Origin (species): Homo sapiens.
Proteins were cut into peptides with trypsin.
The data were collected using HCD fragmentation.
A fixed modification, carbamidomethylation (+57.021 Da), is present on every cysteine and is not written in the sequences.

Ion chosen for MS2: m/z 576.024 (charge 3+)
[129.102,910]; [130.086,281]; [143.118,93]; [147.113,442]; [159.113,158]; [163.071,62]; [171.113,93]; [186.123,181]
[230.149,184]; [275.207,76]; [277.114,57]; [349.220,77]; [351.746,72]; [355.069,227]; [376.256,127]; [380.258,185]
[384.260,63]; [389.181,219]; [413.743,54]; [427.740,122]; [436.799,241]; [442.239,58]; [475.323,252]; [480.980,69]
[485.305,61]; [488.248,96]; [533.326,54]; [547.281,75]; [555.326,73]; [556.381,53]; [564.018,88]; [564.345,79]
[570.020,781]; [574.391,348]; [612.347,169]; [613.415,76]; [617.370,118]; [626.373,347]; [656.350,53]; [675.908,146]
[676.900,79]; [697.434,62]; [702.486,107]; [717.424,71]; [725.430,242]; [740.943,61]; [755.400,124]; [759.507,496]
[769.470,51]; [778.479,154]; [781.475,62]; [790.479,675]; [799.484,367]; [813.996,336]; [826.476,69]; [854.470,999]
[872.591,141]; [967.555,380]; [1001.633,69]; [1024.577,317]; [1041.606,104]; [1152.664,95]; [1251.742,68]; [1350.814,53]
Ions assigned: 147.113 y1 +K; 275.207 y2 +K; 376.256 y3 +T; 475.323 y4 +V; 574.391 y5 +V; 702.486 y6 +K; 351.746 y6^2; 759.507 y7 +G; 380.258 y7^2; 872.591 y8 +L; 436.799 y8^2; 1001.633 y9 +E; 480.980 y13^3; 778.479 y14^2 +D; 813.996 y15^2 +A; 171.113 b2 +VA; 442.239 b4 +DR; 555.326 b5 +L; 612.347 b6 +G; 725.430 b7 +L; 854.470 b8 +E; 427.740 b8^2; 967.555 b9 +L; 1024.577 b10 +G; 1152.664 b11 +K; 1251.742 b12 +V; 626.373 b12^2; 1350.814 b13 +V; 675.908 b13^2; 790.479 b15^2 +TK; 129.102 y1-H2O; 130.086 y1-NH3; 556.381 y5-H2O; 769.470 y14-H2O^2; 617.370 b12-H2O^2; 717.424 b14-H2O^2; 781.475 b15-H2O^2; 143.118 a2; 697.434 a7; 826.476 a8; 570.020 prec-H2O^3; 186.123 GK internal; 230.149 TK internal; 384.260 GKVV internal
Best candidate: VADRLGLELGKVVTKK
Certainty: firm, 99%
Elemental formula: C77H140N22O22; Matched intensity: 82%; Source protein: Ribose-phosphate pyrophosphokinase 2 (PRPS2, P11908)